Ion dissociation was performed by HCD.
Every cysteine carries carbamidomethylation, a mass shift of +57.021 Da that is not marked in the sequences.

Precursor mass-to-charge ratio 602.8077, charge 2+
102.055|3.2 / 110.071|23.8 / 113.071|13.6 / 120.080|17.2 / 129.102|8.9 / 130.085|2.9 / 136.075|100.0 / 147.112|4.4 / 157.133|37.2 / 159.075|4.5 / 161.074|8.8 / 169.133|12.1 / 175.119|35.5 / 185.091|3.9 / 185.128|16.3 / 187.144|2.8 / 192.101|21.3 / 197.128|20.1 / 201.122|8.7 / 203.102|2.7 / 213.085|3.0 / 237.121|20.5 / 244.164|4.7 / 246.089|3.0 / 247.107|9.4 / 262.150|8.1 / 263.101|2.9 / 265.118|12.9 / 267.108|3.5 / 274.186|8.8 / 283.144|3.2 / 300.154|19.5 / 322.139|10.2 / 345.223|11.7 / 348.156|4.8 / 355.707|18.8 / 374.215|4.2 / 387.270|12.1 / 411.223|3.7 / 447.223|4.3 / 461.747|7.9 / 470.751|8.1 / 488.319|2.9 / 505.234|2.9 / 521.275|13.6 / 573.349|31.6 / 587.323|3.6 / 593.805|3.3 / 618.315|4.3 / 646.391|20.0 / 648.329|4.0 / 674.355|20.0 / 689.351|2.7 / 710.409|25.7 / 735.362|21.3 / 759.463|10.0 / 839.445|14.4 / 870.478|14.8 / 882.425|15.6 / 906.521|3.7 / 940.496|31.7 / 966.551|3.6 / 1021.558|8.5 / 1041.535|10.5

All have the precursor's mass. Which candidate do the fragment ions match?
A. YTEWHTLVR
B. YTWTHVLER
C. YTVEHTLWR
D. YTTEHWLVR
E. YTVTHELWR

YTTEHWLVR (D). Ion matches (b and y): 9 for A, 6 for B, 6 for C, 12 for D and 6 for E.

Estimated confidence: confident, 99%
Peak assignments:
102.055 Imm-E
110.071 Imm-H
136.075 Imm-Y
175.119 y1
185.091 int(TT-H2O)
203.102 int(TT)
237.121 a2
247.107 b2-H2O
265.118 b2
267.108 int(EH)
274.186 y2
348.156 b3-H2O
355.707 y5^2
387.270 y3
411.223 y6-H2O^2
461.747 y7-H2O^2
470.751 y7^2
521.275 y8^2
573.349 y4
593.805 prec-H2O^2
710.409 y5
839.445 y6
940.496 y7
1041.535 y8